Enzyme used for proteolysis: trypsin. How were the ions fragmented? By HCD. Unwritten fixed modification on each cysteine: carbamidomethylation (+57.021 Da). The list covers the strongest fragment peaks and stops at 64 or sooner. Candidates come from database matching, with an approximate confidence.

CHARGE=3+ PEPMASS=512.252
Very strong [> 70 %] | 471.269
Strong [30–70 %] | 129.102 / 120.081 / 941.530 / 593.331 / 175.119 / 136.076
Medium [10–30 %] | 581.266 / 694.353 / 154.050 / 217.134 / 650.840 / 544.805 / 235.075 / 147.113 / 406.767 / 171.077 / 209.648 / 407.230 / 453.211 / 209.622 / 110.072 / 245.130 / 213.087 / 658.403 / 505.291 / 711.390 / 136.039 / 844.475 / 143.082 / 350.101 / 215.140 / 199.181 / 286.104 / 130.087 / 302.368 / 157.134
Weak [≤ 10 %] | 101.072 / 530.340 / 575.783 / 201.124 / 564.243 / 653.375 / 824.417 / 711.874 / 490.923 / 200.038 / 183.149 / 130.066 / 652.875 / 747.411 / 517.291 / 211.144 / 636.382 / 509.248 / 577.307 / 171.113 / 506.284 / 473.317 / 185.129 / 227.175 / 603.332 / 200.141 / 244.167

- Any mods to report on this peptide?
  Yes, this peptide carries oxidation on M2.

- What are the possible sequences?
  SM(+15.99)DPFPWQQKVR (confident)

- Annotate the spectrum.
  101.072 = Q immonium, 120.081 = F immonium, 171.077 = b(2)-CH4SO+, 175.119 = y(1)+, 235.075 = b(2)+, 286.104 = b(3)-CH4SO+, 350.101 = b(3)+, 471.269 = y(7)++, 490.923 = precursor-CH4SO+++, 530.340 = y(4)+, 544.805 = y(8)++, 593.331 = y(9)++, 650.840 = y(10)++, 658.403 = y(5)+, 844.475 = y(6)+, 941.530 = y(7)+

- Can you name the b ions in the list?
  b2 and b3.

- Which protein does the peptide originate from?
  LIM domain kinase 2 (LIMK2, P53671), residues 419 to 430.

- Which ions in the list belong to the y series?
  y1, y4, y5, y6, y7, y8, y9 and y10.

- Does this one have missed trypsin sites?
  1 left uncut: after K10.